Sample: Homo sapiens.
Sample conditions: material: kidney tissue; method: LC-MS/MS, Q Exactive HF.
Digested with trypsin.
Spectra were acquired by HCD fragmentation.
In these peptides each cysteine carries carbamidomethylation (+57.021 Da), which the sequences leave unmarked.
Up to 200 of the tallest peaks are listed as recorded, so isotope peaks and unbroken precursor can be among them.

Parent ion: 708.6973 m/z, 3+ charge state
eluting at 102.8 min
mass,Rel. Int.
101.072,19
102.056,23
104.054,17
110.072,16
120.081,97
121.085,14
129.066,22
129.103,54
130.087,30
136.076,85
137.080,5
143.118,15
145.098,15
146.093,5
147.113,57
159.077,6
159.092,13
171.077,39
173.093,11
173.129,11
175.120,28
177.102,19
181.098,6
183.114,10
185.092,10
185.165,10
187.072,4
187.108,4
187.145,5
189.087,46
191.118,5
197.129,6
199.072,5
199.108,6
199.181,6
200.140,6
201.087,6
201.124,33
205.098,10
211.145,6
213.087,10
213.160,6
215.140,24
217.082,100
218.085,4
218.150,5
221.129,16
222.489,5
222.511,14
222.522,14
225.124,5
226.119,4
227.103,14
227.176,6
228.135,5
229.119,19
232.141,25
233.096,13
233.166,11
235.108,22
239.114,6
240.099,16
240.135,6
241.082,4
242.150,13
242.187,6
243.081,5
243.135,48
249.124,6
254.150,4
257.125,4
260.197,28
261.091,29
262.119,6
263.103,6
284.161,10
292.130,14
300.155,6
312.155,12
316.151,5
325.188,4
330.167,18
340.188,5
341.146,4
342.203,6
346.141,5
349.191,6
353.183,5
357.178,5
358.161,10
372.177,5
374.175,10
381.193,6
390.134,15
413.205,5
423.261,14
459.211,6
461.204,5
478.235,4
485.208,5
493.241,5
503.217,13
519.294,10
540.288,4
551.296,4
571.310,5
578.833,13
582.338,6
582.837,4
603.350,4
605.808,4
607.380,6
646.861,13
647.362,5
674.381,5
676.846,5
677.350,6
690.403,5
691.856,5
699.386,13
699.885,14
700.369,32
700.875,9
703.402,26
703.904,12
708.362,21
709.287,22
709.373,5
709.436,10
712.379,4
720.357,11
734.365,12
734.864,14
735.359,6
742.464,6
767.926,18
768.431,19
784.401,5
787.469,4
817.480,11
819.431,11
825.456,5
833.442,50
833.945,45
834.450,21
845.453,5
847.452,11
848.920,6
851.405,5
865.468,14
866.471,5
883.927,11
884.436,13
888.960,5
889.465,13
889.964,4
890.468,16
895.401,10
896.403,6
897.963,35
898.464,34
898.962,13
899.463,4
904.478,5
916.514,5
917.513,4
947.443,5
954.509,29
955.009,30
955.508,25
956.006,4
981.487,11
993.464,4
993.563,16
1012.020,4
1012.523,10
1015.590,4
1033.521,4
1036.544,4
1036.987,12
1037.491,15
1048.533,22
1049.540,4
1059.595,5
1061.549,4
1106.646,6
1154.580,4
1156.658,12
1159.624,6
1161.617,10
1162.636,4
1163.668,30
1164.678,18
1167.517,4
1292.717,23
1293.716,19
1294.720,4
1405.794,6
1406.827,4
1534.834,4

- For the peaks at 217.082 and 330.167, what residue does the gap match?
  Difference 113.085, in line with leucine or isoleucine (L/I) (residue mass 113.084).

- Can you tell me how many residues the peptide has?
  The peptide is 18 residues long.

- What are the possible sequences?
  TDLEMQ[Deamidated]IEGLKEELAYLK
Confidence: firm

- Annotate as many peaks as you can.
  immonium E	102.06
immonium M	104.05
y1-H2O	129.10
y1-NH3	130.09
immonium Y	136.08
immonium Y isotope	137.08
y1	147.11
a2	189.09
b2-H2O	199.07
b2	217.08
b2 isotope	218.09
y2-H2O	242.19
y2	260.20
int IEG	300.16
b3-H2O	312.16
b3	330.17
int DLE	358.16
int Q[Deamidated]IE	372.18
int LEM	374.18
int EMQ[Deamidated]	390.13
y3	423.26
b4	459.21
int LEMQ[Deamidated]	503.22
y10(2+)	582.34
y10(2+) isotope	582.84
y5	607.38
y11(2+)	646.86
y11(2+) isotope	647.36
y12(2+)	703.40
y12(2+) isotope	703.90
y13(2+)	767.93
y13(2+) isotope	768.43
y14(2+)	833.44
y14(2+) isotope	833.95
y14(2+) 2nd isotope	834.45
y7-H2O	847.45
y7	865.47
y7 isotope	866.47
y15-H2O(2+)	888.96
y15(2+)	897.96
y15(2+) isotope	898.46
y15(2+) 2nd isotope	898.96
y15(2+) 3rd isotope	899.46
y16(2+)	954.51
y16(2+) isotope	955.01
y16(2+) 2nd isotope	955.51
y16(2+) 3rd isotope	956.01
y8	993.56
y17(2+)	1012.02
y9	1106.65
y10	1163.67
y10 isotope	1164.68
y11	1292.72
y11 isotope	1293.72
y11 2nd isotope	1294.72
y12	1405.79
y13	1534.83

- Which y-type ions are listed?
  y1, y2, y3, y5, y7, y8, y9, y10, y11, y12, y13, y14, y15, y16 and y17.

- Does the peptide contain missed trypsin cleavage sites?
  1 missed: after K11.

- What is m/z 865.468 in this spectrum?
  Peak m/z 865.468 -> y7: the last 7 residues (EELAYLK), charge 1+.